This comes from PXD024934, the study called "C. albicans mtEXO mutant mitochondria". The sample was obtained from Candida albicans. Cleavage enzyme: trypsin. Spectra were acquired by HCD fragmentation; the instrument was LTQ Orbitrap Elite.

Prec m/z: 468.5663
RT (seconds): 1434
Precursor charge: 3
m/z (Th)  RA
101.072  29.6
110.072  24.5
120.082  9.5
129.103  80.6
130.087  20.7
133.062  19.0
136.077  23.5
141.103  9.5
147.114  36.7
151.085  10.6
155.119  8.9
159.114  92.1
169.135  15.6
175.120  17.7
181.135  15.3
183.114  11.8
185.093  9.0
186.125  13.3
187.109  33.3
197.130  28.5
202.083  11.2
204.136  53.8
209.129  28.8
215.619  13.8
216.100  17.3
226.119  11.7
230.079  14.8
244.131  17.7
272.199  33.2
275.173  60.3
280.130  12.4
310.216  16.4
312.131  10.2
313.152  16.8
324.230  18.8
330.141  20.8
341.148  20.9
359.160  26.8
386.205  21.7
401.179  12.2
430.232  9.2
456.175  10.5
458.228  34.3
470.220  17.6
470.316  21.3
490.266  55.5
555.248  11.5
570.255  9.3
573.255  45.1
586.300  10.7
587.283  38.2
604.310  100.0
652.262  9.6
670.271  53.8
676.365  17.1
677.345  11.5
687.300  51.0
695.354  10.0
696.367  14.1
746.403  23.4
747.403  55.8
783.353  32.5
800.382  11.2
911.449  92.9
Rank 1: KDDVDNINSQAGK [0.99]
Modifications: none; Elemental formula: C56H94N18O24; Precursor error: +5.9 ppm; Explained intensity: 57%; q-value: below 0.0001; Taxon: Candida albicans; Residues the ladder does not order: K1-D2, S9-Q10
Marked peaks:
  101.072 Imm-Q
  129.103 y1-H2O
  130.087 y1-NH3
  147.114 y1
  186.125 y2-H2O
  187.109 y2-NH3
  202.083 internal NS
  204.136 y2
  216.100 internal SQ
  226.119 b2-H2O
  230.079 internal DN
  244.131 b2
  275.173 y3
  312.131 internal NSQ-H2O
  330.141 internal NSQ
  341.148 b3-H2O
  359.160 b3
  386.205 y4-NH3
  401.179 internal NSQA
  430.232 a4
  458.228 b4
  490.266 y5
  555.248 b5-H2O
  573.255 b5
  586.300 y6-H2O
  587.283 y6-NH3
  604.310 y6
  670.271 b6-NH3
  687.300 b6
  783.353 b7-NH3
  800.382 b7